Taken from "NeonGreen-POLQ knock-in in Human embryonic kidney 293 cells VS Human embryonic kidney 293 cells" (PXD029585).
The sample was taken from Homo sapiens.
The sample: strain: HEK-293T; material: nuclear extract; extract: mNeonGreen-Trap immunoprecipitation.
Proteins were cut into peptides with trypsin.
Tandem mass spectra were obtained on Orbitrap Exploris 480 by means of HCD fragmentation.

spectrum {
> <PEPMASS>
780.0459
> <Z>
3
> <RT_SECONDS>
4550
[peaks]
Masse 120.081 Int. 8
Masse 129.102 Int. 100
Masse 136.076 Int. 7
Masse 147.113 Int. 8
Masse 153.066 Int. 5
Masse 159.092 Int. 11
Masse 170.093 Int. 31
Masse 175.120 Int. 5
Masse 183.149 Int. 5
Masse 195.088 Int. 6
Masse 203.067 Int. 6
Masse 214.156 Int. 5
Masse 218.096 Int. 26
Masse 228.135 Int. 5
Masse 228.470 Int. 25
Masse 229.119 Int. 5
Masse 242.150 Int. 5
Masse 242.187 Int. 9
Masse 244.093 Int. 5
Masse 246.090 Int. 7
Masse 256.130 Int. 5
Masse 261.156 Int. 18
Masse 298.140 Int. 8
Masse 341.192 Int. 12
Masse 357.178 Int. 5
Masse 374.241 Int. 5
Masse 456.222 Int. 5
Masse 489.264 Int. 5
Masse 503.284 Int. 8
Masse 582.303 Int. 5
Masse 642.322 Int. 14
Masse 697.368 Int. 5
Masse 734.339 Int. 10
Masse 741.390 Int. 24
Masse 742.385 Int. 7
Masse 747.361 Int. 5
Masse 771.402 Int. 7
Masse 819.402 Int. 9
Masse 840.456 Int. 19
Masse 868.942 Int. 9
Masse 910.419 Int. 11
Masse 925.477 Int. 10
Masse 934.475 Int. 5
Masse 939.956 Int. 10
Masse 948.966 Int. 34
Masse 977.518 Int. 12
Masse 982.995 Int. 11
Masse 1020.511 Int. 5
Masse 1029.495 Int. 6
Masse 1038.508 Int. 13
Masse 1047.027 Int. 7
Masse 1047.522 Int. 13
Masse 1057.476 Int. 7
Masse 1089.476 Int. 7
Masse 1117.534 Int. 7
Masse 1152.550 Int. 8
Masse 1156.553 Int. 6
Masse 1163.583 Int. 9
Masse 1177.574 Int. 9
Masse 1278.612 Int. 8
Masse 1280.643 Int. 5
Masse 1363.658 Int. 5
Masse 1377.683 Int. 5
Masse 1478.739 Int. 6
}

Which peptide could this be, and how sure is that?
NMQDLVEDLKNKYEDEINK
Certainty: near certain, 99%

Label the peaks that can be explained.
147.11 → y1 +K
261.16 → y2 +N
374.24 → y3 +I
503.28 → y4 +E
747.36 → y6 +ED
910.42 → y7 +Y
1038.51 → y8 +K
1152.55 → y9 +N
1280.64 → y10 +K
697.37 → y11^2+ +L
819.40 → y13^2+ +ED
868.94 → y14^2+ +V
925.48 → y15^2+ +L
983.00 → y16^2+ +D
1047.03 → y17^2+ +Q
246.09 → b2 +NM
129.10 → y1-H2O
1020.51 → y8-H2O
218.10 → a2
357.18 → QDL internal
136.08 → Y immonium
1047.52 → y17^2+ M+1